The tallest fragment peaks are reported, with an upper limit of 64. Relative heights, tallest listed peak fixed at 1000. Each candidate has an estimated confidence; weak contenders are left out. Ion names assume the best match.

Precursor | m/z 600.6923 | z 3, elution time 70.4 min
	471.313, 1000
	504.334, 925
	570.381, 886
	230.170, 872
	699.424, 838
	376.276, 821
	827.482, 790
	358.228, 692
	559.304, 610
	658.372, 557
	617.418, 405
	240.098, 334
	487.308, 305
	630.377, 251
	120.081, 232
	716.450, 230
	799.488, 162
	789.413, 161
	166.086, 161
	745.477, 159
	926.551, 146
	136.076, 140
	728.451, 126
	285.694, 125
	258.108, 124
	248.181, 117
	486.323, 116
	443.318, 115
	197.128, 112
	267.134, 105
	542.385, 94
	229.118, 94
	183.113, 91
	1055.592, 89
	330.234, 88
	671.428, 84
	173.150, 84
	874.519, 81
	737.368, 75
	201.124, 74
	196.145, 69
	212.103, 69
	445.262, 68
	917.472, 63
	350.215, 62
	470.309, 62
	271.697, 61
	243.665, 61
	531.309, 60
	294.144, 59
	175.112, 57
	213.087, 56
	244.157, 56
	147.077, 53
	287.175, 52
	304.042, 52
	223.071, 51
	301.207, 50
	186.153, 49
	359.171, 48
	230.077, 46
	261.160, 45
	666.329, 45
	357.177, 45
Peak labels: 376.276 = y1 +K[TMT6plex], 504.334 = y2 +Q, 617.418 = y3 +I, 745.477 = y4 +Q, 874.519 = y5 +E, 358.228 = b1 +[TMT6plex]-Q, 471.313 = b2 +L, 570.381 = b3 +V, 699.424 = b4 +E, 827.482 = b5 +Q, 926.551 = b6 +V, 1055.592 = b7 +E, 486.323 = y2-H2O, 487.308 = y2-NH3, 244.157 = y2-NH3(2+), 728.451 = y4-NH3, 330.234 = a1, 443.318 = a2, 542.385 = a3, 671.428 = a4, 799.488 = a5, 201.124 = internal VE-CO, 229.118 = internal VE, 240.098 = internal EQ-H2O, 258.108 = internal EQ, 357.177 = internal VEQ, 230.170 = intact tag
Suggested sequence: [TMT6plex]-QLVEQVEQIQK[TMT6plex]
Certainty: 0.99
Chemical formula: C74[13C]8H140N18[15N]2O24
Error: -0.4 ppm
Explained intensity: 69%
Cleavages seen: 10 of 10
Source protein: Transmembrane emp24 domain-containing protein 9 (Tmed9, Q99KF1)
Protein positions: 170-180
Protein's organism: Mus musculus
Residues the ladder does not order: none

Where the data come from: Sampled organism(s): Mus musculus. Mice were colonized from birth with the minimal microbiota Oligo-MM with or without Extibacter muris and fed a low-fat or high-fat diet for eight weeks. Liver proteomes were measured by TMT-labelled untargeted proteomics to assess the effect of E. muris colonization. Experimental condition: material: liver. Digested with trypsin. The instrument used was Q Exactive HF.